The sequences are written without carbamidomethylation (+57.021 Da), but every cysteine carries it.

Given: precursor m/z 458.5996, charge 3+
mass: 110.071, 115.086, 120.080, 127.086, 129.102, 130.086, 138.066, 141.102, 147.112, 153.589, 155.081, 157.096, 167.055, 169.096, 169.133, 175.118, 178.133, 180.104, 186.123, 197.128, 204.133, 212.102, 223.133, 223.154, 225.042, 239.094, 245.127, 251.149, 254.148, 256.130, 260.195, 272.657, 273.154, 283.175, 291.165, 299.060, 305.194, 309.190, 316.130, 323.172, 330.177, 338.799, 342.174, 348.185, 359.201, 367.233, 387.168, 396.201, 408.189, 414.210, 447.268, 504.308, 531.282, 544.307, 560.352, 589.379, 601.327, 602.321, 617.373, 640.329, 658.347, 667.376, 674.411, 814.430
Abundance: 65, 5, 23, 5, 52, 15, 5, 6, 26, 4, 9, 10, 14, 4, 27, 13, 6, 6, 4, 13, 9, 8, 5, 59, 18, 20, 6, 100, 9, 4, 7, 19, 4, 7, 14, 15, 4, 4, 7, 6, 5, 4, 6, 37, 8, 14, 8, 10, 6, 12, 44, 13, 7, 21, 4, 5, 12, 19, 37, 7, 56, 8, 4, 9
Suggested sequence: HIPVIGVGGPVGSGK, 0.99
Calculated mass: 1372.7827 Da; Error: -4.2 ppm; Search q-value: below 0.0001; Organism: Nitrospira moscoviensis; Order taken from the database: H1-I2, P3-V4, P10-V11
Fragment ions: 110.07: immonium H, 127.09: GP-CO internal, 129.10: y1-H2O, 130.09: y1-NH3, 147.11: y1, 155.08: GP internal, 157.10: GV internal, 169.13: PV-CO internal, 186.12: y2-H2O, 197.13: PV internal, 204.13: y2, 212.10: GGP internal, 223.15: a2, 251.15: b2, 254.15: GPV internal, 272.66: y6(2+), 273.15: y3-H2O, 291.17: y3, 309.19: b6(2+), 330.18: y4-H2O, 348.19: y4, 367.23: PVIG internal, 447.27: b4, 544.31: y6, 560.35: b5, 589.38: a6, 601.33: y7, 617.37: b6, 658.35: y8, 814.43: y10

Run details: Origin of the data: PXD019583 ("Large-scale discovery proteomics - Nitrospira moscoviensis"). The material is from Nitrospira moscoviensis. Recorded for this sample: run type: fraction series; strain: M-1; genome: NZ_CP011801.1; material: cells; medium: NOB mineral salts medium with nitrite; setting: membrane bioreactor, steady state; extract: soluble protein fraction, high pH reversed-phase fractionated; fraction: high pH fraction 6. The peptides result from digestion with trypsin. Instrument: Q Exactive.